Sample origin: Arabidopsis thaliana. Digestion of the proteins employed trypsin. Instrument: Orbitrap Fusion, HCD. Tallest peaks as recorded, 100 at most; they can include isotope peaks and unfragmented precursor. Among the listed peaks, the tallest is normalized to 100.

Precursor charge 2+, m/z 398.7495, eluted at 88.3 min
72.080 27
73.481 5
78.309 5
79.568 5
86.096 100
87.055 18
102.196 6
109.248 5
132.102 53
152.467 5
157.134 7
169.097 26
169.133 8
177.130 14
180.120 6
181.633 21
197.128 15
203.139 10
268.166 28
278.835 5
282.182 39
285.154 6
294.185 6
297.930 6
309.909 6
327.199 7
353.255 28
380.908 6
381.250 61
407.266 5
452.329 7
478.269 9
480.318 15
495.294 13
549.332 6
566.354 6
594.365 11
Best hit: VPAIVNAL
Chance of being right: 0.99
Lower-ranked matches: none close
Calculated monoisotopic mass: 795.4854 Da | Mass error: -1.2 ppm | Share of listed intensity explained: 76% | Backbone bonds with an ion: 6 of 7 | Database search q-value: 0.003 | Neutral mass: 795.484 Da | Specificity: one end was not made by the enzyme
Ions assigned: 132.102 y1, 203.139 y2, 197.128 b2, 268.166 b3, 381.250 b4, 480.318 b5, 594.365 b6, 169.133 a2, 353.255 a4, 169.097 internal PA, 282.182 internal PAI, 285.154 internal VNA, 495.294 internal PAIVN, 72.080 immonium V, 86.096 immonium L/I, 87.055 immonium N